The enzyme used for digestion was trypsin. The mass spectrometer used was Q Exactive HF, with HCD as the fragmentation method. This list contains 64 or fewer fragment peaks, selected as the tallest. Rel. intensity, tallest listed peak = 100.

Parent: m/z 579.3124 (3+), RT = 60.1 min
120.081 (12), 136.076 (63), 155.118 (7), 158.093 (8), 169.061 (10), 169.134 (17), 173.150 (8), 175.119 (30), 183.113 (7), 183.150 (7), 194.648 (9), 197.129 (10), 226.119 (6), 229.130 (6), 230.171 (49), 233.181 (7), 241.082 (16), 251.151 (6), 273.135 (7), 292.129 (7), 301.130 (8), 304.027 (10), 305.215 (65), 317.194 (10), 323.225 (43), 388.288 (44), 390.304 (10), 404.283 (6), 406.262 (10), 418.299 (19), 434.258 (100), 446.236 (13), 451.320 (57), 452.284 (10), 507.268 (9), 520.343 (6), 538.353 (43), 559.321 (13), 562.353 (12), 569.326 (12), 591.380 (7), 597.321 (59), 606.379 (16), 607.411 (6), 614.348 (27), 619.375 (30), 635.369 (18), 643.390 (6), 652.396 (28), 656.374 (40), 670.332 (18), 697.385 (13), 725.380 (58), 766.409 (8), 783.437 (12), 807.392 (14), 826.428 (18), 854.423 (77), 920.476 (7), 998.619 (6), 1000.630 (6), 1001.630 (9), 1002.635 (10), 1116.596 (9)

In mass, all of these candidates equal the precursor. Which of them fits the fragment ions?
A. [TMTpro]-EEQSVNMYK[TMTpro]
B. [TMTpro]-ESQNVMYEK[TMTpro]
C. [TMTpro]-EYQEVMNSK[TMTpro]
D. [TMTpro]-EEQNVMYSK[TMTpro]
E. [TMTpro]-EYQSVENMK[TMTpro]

Choice C ([TMTpro]-EYQEVMNSK[TMTpro]). Number of matched b and y ions: 2 for A, 2 for B, 8 for C, 3 for D and 4 for E.

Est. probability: 99%
Assigned peaks:
imm(Y) 136.076
int YQ 292.129
whole tag 305.215
a1 406.262
b1 434.258
y1 451.320
y2-H2O 520.343
y2 538.353
a2 569.326
b2 597.321
y3-NH3 635.369
y3 652.396
a3 697.385
b3 725.380
y4-NH3 766.409
y4 783.437
a4 826.428
b4 854.423